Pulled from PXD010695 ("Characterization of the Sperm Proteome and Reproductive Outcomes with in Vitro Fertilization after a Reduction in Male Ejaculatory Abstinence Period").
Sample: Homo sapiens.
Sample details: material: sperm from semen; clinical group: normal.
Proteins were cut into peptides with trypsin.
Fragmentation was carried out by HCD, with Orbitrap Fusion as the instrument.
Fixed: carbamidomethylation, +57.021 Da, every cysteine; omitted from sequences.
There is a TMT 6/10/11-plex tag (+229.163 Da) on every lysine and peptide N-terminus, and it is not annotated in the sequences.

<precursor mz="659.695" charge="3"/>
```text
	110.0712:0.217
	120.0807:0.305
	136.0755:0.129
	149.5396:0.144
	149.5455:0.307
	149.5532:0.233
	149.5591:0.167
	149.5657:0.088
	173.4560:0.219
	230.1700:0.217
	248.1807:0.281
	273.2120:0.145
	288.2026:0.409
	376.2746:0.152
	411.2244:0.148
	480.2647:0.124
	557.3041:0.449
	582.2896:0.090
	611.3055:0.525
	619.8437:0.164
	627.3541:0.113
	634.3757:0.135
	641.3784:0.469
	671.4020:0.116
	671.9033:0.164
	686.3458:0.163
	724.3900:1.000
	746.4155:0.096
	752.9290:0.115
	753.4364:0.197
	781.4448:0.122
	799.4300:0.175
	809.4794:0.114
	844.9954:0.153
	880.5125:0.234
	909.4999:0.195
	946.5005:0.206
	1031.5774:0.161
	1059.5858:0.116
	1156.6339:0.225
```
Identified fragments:
- 288.2026: y2
- 557.3041: y5
- 686.3458: y6
- 799.4300: y7
- 946.5005: y8
- 1059.5858: y9
- 1156.6339: y10
- 480.2647: b2
- 611.3055: b3
- 724.3900: b4
- 1031.5774: b7
- 120.0807: imm F
- 136.0755: imm Y
- 230.1700: whole tag
Possible peptides:
#1 SYMLPPLFLEPGDLR, 0.99
Elemental formula: C90[13C]4H146N19[15N]O24S | Calculated mass: 1976.0644 Da | Source protein: Cytochrome c oxidase subunit 2 (MT-CO2, P00403) | Protein positions: 120-134 | Observed mass: 1976.063 Da | Cleavage: one end was not made by the enzyme